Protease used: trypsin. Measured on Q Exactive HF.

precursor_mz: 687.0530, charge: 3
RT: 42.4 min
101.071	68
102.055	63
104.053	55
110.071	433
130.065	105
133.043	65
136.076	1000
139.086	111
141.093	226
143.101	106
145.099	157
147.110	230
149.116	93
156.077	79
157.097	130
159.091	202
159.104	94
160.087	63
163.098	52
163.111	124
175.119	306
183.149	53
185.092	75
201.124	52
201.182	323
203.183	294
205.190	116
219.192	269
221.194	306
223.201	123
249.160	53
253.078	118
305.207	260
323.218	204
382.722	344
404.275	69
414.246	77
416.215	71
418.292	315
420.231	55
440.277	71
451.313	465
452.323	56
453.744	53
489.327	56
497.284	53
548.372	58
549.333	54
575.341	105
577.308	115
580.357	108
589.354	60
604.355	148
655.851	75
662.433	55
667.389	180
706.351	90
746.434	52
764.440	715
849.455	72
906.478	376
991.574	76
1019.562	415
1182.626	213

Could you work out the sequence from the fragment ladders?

The precursor has m/z 687.0530 and charge 3+, which gives a neutral mass of 2058.137 Da.

y ions, from the C-terminus, starting at water plus a proton (19.018):
y1 451.313: +432.295 = K(+304.21)
y2 580.357: +129.044 = E
y3 667.389: +87.032 = S
y4 764.440: +97.051 = P
From the last y ion to the intact peptide (MH+): 1294.70 = residues not identified by this step

b series from the N-terminal end, starting value H+ (1.007):
b1 418.292: +417.285 = L/I with the terminal +304.21
b2 489.327: +71.035 = A
b3 604.355: +115.028 = D
b? 849.455: +245.100 = perhaps M + N (order unknown)
b? 906.478: +57.023 = G
b? 1019.562: +113.084 = L/I
b? 1182.626: +163.064 = Y

Joining the ladders at b 1182.626 and y 764.440: 113.09 = L/I

Sequence with mass gaps: [+304.2054]-LAD<245.100>GLYLPSEK[+304.2054]. Any L could be I.

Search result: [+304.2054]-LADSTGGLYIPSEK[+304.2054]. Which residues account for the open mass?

The gap of 245.100 is STG, calculated 245.101.
Total: 2058.146 Da calculated, 2058.137 Da from the precursor.

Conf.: high, 99%
Assignments: 102.055 is imm E | 136.076 is imm Y | 157.097 is internal PS-CO | 185.092 is internal PS | 382.722 is y4++ | 418.292 is b1 | 451.313 is y1 | 489.327 is b2 | 580.357 is y2 | 604.355 is b3 | 667.389 is y3 | 746.434 is y4-H2O | 764.440 is y4 | 849.455 is b6 | 906.478 is b7 | 1019.562 is b8 | 1182.626 is b9